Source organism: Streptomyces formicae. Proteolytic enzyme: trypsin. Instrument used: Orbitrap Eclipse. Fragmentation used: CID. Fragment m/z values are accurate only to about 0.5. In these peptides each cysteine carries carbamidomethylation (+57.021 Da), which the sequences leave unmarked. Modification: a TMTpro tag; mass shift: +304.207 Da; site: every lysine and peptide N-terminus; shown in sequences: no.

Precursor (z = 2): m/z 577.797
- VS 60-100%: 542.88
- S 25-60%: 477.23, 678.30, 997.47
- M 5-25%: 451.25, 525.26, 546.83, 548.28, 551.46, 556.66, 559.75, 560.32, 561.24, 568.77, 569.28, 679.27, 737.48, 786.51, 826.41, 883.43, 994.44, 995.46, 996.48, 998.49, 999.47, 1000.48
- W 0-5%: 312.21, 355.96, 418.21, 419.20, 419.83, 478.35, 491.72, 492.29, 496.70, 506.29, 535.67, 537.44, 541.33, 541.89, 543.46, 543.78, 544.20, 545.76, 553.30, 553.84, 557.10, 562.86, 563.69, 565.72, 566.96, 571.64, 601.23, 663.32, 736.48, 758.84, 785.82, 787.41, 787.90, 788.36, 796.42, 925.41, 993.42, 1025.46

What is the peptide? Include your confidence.
GDWYGPR (high)

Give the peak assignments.
312.21 is y3-NH3 | 477.23 is b2 | 478.35 is b2 13C | 492.29 is y4 | 568.77 is prec-H2O++ | 663.32 is b3 | 678.30 is y5 | 679.27 is y5 13C | 826.41 is b4 | 883.43 is b5

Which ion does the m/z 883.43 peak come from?
m/z 883.43 is assigned as b5, that is, the first 5 residues (GDWYG), charge 1+.

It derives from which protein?
Type IV peptidase (KY5_4696, A0A291QE13), residues 57 to 63.

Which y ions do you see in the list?
y4 and y5.